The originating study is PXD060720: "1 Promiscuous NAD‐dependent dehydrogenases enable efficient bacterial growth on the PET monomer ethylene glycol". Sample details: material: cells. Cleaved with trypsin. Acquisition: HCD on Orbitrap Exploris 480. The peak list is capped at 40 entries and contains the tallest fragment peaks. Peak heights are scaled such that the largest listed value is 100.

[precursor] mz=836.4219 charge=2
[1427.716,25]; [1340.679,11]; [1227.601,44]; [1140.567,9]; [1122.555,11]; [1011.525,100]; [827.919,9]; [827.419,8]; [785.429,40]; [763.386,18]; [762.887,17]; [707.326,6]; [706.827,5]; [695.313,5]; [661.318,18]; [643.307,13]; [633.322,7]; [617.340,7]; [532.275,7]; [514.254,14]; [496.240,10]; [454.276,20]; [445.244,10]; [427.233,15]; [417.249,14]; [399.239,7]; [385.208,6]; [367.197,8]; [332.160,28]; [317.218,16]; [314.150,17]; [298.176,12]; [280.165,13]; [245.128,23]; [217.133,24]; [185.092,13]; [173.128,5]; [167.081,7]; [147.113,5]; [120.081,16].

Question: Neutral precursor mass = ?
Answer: That works out to 1670.829 Da: (m/z − 1.00728) × 2.

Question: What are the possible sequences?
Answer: FPSLSEPEPAYHGLK, probability 99%

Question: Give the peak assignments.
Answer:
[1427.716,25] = y13; [1340.679,11] = y12; [1227.601,44] = y11; [1140.567,9] = y10; [1122.555,11] = y10-18; [1011.525,100] = y9; [827.919,9] = parent-18^2+ isotope; [827.419,8] = parent-18^2+; [785.429,40] = y7; [763.386,18] = y14^2+ isotope; [762.887,17] = y14^2+; [707.326,6] = b13^2+ isotope; [706.827,5] = b13^2+; [695.313,5] = internal PEPAYH; [661.318,18] = b6; [643.307,13] = b6-18; [633.322,7] = a6; [617.340,7] = y5; [532.275,7] = b5; [514.254,14] = internal PSLSE; [496.240,10] = none; [454.276,20] = y4; [445.244,10] = b4; [427.233,15] = b4-18; [417.249,14] = a4; [399.239,7] = none; [385.208,6] = internal PSLS; [367.197,8] = none; [332.160,28] = b3; [317.218,16] = y3; [314.150,17] = b3-18; [298.176,12] = internal PSL; [280.165,13] = internal PSL-18; [245.128,23] = b2; [217.133,24] = a2; [185.092,13] = internal PS; [173.128,5] = none; [167.081,7] = internal PS-18; [147.113,5] = y1; [120.081,16] = immonium F.

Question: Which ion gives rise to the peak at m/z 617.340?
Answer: m/z 617.340 is identified as y5, representing the last 5 residues (YHGLK), charge 1+.

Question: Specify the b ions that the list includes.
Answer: b2, b3, b4, b5, b6 and b13.

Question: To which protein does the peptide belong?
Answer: O-acetylhomoserine sulfhydrolase (Pden_1933, A1B3D2), residues 235 to 249.

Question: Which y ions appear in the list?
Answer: y1, y3, y4, y5, y7, y9, y10, y11, y12, y13 and y14.